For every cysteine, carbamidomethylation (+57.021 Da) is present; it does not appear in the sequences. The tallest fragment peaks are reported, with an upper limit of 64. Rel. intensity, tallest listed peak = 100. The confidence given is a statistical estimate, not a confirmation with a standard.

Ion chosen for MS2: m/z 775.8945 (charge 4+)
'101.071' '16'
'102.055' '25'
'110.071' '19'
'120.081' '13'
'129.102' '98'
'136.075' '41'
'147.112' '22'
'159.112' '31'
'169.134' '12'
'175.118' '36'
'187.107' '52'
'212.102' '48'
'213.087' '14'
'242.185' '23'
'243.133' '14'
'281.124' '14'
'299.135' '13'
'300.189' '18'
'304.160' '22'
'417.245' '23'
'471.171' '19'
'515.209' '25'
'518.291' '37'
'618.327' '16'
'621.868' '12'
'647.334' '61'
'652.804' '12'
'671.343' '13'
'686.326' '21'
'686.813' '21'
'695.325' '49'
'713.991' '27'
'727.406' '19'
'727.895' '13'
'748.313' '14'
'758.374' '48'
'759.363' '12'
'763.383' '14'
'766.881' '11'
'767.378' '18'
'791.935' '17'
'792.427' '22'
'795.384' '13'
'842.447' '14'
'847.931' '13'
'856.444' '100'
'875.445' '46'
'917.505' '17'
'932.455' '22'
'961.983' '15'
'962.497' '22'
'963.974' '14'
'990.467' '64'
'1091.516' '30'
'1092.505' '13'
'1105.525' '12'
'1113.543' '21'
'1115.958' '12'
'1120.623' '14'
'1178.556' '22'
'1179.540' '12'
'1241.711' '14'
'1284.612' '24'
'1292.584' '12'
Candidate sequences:
  SVIKPTQYKPVPDEEPNSTDVEETLER (0.90)
Molecular formula: C134H214N34O50
Calculated mass: 3099.5248 Da
Share of listed intensity explained: 68%
Bonds covered: 17 of 26
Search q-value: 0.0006
Source protein: Tropomodulin-1 (TMOD1, P28289)
Residues: 163-189
Organism: Homo sapiens
Observed mass: 3099.549 Da
Peptide ends: one end was not made by the enzyme
Order not fixed by the main ion series: S1-V2, K4-Y8, K9-V11, P12-D13, V21-E22
Interpreted peaks:
175.118,y1
304.160,y2
417.245,y3
518.291,y4
647.334,y5
875.445,y7
990.467,y8
1091.516,y9
1178.556,y10
1292.584,y11
695.325,y12++
1092.505,y19++
187.107,b2
300.189,b3
917.505,b8
1241.711,b11
727.406,b13++
791.935,b14++
856.444,b15++
961.983,b17++
1113.543,b20++
758.374,y6-H2O
686.326,y12-H2O++
686.813,y12-NH3++
847.931,b15-NH3++
159.112,a2
212.102,int PN
213.087,int PD
242.185,int IK
243.133,int LE
281.124,int PNS-H2O
299.135,int PNS
471.171,int PDEE
515.209,int PNSTD
101.071,Q immonium
102.055,E immonium
136.075,Y immonium

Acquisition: Sample: Homo sapiens. Conditions of this sample: material: cells; treatment: bait: FLAG-S-USP46; extract: tandem affinity purification (anti-FLAG then S-protein). Proteolytic enzyme: trypsin. The instrument was Q Exactive, and the fragmentation method was HCD.